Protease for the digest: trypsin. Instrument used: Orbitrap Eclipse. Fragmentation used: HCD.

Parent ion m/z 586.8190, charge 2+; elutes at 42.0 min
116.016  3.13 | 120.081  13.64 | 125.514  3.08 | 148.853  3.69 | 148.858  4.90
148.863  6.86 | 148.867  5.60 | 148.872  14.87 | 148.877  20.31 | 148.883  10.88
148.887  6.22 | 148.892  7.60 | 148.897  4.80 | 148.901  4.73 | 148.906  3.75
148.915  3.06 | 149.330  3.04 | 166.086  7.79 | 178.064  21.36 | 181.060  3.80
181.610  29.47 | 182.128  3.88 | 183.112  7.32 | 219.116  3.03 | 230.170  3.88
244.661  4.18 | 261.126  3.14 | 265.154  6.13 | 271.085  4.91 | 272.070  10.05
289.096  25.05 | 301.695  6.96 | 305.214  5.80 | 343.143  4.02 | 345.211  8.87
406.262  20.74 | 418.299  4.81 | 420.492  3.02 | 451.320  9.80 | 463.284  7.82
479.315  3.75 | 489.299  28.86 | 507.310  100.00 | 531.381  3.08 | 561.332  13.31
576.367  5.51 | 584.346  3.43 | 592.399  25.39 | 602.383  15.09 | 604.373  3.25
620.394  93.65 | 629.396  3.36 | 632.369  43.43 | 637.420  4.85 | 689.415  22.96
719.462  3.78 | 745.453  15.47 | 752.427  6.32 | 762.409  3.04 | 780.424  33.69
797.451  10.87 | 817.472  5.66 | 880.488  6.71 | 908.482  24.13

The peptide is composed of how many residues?
It contains 7 residues.

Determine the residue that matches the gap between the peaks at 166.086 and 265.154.
Difference 99.068, in line with valine (V) (residue mass 99.068).

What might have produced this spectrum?
[TMTpro]-TTIC[Carbamidomethyl]QVF, probability 0.98

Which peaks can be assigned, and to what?
b2	507.310
b3	620.394
b4	780.424
b2-H2O	489.299
a3	592.399
internal C[Carbamidomethyl]Q	289.096
b5	908.482
b1	406.262
b3-H2O	602.383
immonium F	120.081
y1	166.086
a5	880.488
a4	752.427
y2	265.154
tag ion	305.214
a2	479.315
b4-H2O	762.409

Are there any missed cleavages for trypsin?
No missed sites.